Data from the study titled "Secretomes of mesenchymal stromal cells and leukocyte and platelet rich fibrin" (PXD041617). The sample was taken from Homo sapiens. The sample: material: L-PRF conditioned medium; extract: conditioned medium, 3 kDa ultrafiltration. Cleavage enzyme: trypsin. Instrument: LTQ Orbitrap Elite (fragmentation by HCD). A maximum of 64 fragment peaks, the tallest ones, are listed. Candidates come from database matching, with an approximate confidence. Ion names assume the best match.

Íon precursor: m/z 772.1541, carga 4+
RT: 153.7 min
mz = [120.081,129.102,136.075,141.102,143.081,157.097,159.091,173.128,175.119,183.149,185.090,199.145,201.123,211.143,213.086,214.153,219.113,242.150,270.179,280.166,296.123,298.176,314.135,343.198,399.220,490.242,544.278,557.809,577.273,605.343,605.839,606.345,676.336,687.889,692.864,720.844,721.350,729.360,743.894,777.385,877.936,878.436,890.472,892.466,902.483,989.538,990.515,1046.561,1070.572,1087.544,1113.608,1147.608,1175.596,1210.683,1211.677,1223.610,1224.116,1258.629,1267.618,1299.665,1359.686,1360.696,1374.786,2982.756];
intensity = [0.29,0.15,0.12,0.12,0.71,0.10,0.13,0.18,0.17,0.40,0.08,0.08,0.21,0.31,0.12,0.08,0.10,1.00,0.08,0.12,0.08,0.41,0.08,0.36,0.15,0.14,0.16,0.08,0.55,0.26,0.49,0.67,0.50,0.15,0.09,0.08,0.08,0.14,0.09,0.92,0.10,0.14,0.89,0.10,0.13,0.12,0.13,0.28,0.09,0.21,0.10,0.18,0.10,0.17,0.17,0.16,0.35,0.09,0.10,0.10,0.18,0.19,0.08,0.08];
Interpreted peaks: [(129.102, "int(GV-CO)"), (143.081, "b1"), (157.097, "int(GV)"), (159.091, "imm. W"), (173.128, "int(VT-CO)"), (175.119, "y1"), (183.149, "int(PL-CO)"), (185.090, "int(SP)"), (201.123, "int(VT)"), (211.143, "int(PL)"), (213.086, "int(PD)"), (214.153, "a2"), (242.150, "b2"), (270.179, "int(GVL)"), (280.166, "int(VTP-H2O)"), (296.123, "int(PDT-H2O)"), (298.176, "int(VTP)"), (314.135, "int(PDT)"), (343.198, "b3"), (399.220, "int(TPLS)"), (490.242, "y3"), (577.273, "y4"), (676.336, "y5"), (777.385, "y6"), (890.472, "y7"), (989.538, "y8"), (1046.561, "y9"), (1147.608, "y10"), (1223.610, "y22(2+)"), (1224.116, "y22(2+) isotope"), (1258.629, "y23-NH3(2+)"), (1359.686, "y12"), (1360.696, "y12 isotope")]
Putative peptide: [Carbamyl]-VVTPLSPPTNLHLEANPDTGVLTVSWER - 0.85
Elemental formula: C137H217N37O44; Explained intensity: 66%; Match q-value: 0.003; Source protein: Fibronectin (FN1, P02751); Protein's organism: Homo sapiens; Neutral mass: 3084.587 Da; Residues whose order the peaks leave open: P4-S6, P7-N16, P17-D18, W26-E27